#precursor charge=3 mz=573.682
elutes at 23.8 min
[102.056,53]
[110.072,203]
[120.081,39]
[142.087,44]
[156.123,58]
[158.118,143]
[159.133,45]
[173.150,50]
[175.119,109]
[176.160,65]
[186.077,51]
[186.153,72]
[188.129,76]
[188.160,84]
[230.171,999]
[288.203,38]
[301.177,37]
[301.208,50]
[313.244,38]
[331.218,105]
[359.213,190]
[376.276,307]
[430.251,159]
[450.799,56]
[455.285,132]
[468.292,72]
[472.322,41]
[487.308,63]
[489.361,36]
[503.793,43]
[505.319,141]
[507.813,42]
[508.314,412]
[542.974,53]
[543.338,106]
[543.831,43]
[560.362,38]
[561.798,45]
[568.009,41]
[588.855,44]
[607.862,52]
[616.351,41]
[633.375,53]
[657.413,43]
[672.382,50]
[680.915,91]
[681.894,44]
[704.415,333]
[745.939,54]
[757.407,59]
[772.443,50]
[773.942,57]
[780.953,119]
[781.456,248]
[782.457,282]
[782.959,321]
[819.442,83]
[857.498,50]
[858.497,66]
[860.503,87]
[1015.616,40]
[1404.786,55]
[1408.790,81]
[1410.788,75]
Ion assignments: y1 at 376.28, y2 at 505.32, y3 at 633.38, y4 at 704.42, y5 at 819.44, y6^2+ at 588.86, y8^2+ at 680.92, b1 at 359.21, b2 at 430.25, b3 at 543.34, b4^2+ at 450.80, b5 at 1015.62, b5^2+ at 508.31, b6^2+ at 543.83, b7^2+ at 607.86, b8^2+ at 672.38, y2-H2O at 487.31, y3-NH3 at 616.35, a1 at 331.22, precursor-NH3^3+ at 568.01, int(ALK[TMT6plex]D) at 657.41, immonium E at 102.06, cleaved tag at 230.17
Assignment: [TMT6plex]-EALK[TMT6plex]DAQEK[TMT6plex] (0.99)
Formula: C67[13C]12H134N15[15N]3O23
Theoretical neutral mass: 1718.0183 Da
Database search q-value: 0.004
Specificity: one end was not made by the enzyme
Order taken from the database: none

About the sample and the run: Sample species: Mus musculus. Experimental condition: strain: C57BL/6 background; material: tibialis anterior muscle; health: mixed: healthy and Duchenne muscular dystrophy models; time: 80 weeks of age; multiplexed genotypes: wild type, mdx, mdx52 (3 mice each); fraction: IEF fraction 62. Digestion protease: trypsin. Note that the data were acquired on Q Exactive with HCD fragmentation.